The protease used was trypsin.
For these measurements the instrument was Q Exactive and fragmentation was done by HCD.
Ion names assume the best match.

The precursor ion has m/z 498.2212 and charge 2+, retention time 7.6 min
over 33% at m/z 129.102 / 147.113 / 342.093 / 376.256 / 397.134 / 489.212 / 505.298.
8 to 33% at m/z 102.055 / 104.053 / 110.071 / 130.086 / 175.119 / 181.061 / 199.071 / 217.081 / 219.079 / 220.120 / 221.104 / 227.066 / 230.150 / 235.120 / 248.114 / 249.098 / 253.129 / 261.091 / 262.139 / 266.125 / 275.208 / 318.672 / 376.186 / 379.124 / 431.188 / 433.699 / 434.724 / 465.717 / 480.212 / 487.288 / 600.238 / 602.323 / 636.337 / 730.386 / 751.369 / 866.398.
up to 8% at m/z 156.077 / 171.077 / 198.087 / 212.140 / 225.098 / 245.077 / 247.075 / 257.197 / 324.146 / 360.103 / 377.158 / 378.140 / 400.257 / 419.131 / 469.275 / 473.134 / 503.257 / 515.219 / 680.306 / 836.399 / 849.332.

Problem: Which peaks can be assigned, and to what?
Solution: 147.113 [y1 +K], 275.208 [y2 +K], 376.256 [y3 +T], 505.298 [y4 +E], 636.337 [y5 +M], 318.672 [y5++], 751.369 [y6 +D], 376.186 [y6++], 866.398 [y7 +D], 433.699 [y7++], 245.077 [b2 +ED], 360.103 [b3 +D], 849.332 [b7], 129.102 [y1-H2O], 130.086 [y1-NH3], 257.197 [y2-H2O], 487.288 [y4-H2O], 227.066 [b2-H2O], 342.093 [b3-H2O], 473.134 [b4-H2O], 102.055 [a1], 217.081 [a2], 489.212 [precursor-H2O++], 212.140 [int. TK-H2O], 219.079 [int. DM-CO], 230.150 [int. TK], 247.075 [int. DM], 261.091 [int. ME], 104.053 [M immonium]

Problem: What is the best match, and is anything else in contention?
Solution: EDDMETKK - high